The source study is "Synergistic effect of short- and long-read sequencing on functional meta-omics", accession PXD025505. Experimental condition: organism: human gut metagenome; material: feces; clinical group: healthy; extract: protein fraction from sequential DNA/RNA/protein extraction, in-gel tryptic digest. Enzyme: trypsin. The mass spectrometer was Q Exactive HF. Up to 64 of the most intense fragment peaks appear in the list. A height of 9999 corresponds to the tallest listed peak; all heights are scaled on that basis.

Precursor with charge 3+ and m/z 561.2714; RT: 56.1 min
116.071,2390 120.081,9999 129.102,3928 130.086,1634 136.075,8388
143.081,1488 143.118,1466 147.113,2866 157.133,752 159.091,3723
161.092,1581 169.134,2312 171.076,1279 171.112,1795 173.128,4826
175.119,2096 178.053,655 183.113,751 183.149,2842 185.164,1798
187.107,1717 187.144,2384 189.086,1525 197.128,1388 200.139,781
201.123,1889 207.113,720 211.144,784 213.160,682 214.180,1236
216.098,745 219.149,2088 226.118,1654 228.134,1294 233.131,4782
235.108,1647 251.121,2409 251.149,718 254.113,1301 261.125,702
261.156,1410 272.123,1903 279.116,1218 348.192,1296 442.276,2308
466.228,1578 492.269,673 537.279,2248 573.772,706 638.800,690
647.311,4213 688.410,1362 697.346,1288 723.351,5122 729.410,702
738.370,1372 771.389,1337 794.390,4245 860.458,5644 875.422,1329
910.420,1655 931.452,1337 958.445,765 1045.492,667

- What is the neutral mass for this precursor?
  1680.792 Da, calculated as (m/z − 1.00728) × 3.

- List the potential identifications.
    STTVFTNHAWGSAFR - high, 90%

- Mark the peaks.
  - y_1+, 175.119
- y_5+, 537.279
- y_6+, 723.351
- y_7+, 794.390
- y_8+, 931.452
- y_8++, 466.228
- y_9+, 1045.492
- y_10++, 573.772
- y_11++, 647.311
- b_2+, 189.086
- y_11-NH3++, 638.800
- y_13-H2O++, 738.370
- b_2-H2O+, 171.076
- b_3-H2O+, 272.123
- a_2+, 161.092
- internal GSA, 216.098
- internal TVF, 348.192
- immonium F, 120.081
- immonium W, 159.091

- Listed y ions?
  y1, y5, y6, y7, y8, y9, y10 and y11.

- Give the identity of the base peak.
  The identity of the m/z 120.081 peak is immonium F: the immonium ion of phenylalanine.

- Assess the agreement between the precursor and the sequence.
  The calculated m/z comes out at 561.2742, for an error of -5.0 ppm.